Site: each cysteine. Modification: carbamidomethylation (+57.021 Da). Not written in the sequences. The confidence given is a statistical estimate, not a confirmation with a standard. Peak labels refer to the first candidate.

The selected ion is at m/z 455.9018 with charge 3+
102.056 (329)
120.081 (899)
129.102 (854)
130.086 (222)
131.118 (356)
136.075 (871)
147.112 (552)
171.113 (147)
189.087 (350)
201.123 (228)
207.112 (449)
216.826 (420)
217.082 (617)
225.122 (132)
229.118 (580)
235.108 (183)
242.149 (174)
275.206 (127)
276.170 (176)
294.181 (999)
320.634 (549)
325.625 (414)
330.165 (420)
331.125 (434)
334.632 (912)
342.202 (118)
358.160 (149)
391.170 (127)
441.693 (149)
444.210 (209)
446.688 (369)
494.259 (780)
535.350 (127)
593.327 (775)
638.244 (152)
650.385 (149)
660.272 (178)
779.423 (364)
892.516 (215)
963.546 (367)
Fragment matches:
y(1) +K 147.11
y(2) +F 294.18
y(4) +AE 494.26
y(5) +V 593.33
b(2) +SE 217.08
b(3) +I 330.17
y(1)-H2O 129.10
y(1)-NH3 130.09
y(2)-H2O 276.17
a(2) 189.09
SQD internal 331.13
ISQD internal 444.21
E immonium 102.06
F immonium 120.08
Match: SEISQDLVAEFK
Confidence: 0.99
PTMs: none; Chemical formula: C60H96N14O22; Error: +0.9 ppm; Matched intensity: 49%; Backbone bonds with an ion: 6 of 11; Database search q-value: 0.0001; Protein match: 3-oxoacyl-[acyl-carrier-protein] reductase (fabG, A0AAX1K2C8); Protein positions: 38-49; Taxon: Streptococcus mutans; Residues the ladder does not order: S1-E2, S4-L7, A9-E10
Likely interfering peptide: LQYALEDLFKK, 3+, precursor 456.59. Ions: b(2) 242.15, y(2) 275.21, y(5) 650.39, y(6) 779.42, y(7) 892.52, y(8) 963.55

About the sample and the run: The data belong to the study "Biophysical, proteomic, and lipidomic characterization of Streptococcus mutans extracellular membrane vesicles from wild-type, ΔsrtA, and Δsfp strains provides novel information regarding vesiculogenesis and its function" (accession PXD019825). Material from Streptococcus mutans serotype C was analysed. The protease here was trypsin. The mass spectrometer was Q Exactive HF.